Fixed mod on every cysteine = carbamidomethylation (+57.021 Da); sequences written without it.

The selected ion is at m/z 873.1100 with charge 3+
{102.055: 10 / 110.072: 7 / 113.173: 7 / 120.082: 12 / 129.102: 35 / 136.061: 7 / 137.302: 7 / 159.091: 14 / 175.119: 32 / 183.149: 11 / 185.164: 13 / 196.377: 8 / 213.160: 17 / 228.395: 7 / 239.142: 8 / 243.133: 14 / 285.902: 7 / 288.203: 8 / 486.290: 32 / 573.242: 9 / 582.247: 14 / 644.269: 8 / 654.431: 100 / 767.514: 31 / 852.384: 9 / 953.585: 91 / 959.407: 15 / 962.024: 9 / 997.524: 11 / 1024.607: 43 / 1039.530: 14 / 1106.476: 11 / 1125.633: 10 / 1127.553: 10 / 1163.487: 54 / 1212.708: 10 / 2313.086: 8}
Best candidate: (+42.01)-TFSHELSDFGLESTAGEIPVVAIR (0.30)
Observed mass: 2616.308 Da
Identified fragments:
- y1 +R, 175.119
- y2 +I, 288.203
- y6, 654.431
- y7 +I, 767.514
- y9 +GE, 953.585
- y10 +A, 1024.607
- y12 +ST, 1212.708
- b5, 644.269
- b8 +LSD, 959.407
- b9 +F, 1106.476
- b10 +G, 1163.487
- b10^2, 582.247
- b10-18^2, 573.242
- b16-18^2, 852.384
- internal-EL, 243.133
- imm(E), 102.055
- imm(H), 110.072
- imm(F), 120.082

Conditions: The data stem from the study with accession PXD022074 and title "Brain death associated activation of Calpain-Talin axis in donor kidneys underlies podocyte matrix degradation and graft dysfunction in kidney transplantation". Species: Homo sapiens. Sample details: run type: fraction series; material: kidney cortex biopsy, pooled; fraction: gel slice 12. Enzyme: trypsin. For these measurements the instrument was Q Exactive HF.